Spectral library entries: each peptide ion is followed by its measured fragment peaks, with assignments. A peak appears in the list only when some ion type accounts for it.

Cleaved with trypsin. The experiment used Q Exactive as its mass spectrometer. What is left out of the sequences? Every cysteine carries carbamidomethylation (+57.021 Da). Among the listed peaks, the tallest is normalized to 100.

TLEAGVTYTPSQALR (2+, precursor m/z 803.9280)
136.08 23 imm. Y
173.13 13 int(VT-CO)
175.12 34 y1
187.14 51 a2
197.13 8 b2-H2O
201.12 18 int(VT)
215.14 38 b2
243.13 9 int(LE)
258.11 8 int(EAG)
288.20 9 y2
326.17 7 b3-H2O
329.18 7 int(AGVT)
344.18 14 b3
454.23 11 b5-H2O
472.24 6 b5
553.30 6 b6-H2O
654.35 7 b7-H2O
671.38 35 y6
772.43 27 y7
935.49 39 y8
1036.54 100 y9
1135.61 16 y10
1192.63 36 y11
1263.67 23 y12
1392.70 14 y13
P(correct): 99%

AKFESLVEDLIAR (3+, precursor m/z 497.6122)
158.09 7 y1-NH3
173.13 17 int(SL-CO)
175.12 51 y1
200.14 13 b2
201.12 35 int(SL)
229.12 15 int(VE)
229.13 15 y2-NH3
246.16 51 y2
358.16 7 int(EDL)
359.24 69 y3
459.22 5 b4-NH3
472.32 58 y4
545.27 4 b5-H2O
563.28 11 b5
587.35 83 y5
648.37 5 a6
658.36 17 b6-H2O
676.37 35 b6
698.38 26 y6-H2O
716.39 100 y6
775.43 16 b7
815.46 16 y7
1019.51 12 b9
P(correct): 99%

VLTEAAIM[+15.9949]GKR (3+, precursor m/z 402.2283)
175.12 100 y1
185.16 83 a2
213.16 20 b2
302.13 15 int(TEA)
360.24 22 y3
381.72 18 y7++
437.23 6 y8-H2O++
443.27 21 y4-CH4SO
496.76 12 y9++
507.27 21 y4
556.35 17 y5-CH4SO
620.35 22 y5
627.39 23 y6-CH4SO
691.39 20 y6
698.43 51 y7-CH4SO
762.43 37 y7
827.47 13 y8-CH4SO
891.47 16 y8
P(correct): 99%

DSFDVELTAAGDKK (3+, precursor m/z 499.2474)
130.09 47 y1-NH3
147.11 72 y1
175.07 97 a2
187.11 63 y3-NH3++
203.07 38 b2
275.21 59 y2
344.14 32 int(DVE)
350.13 10 b3
362.17 13 int(FDV)
447.26 33 y4
465.16 12 b4
518.29 44 y5
573.80 15 y11++
589.33 57 y6
690.38 100 y7
803.46 70 y8
914.49 15 y9-H2O
932.50 58 y9
1031.57 13 y10
P(correct): 99%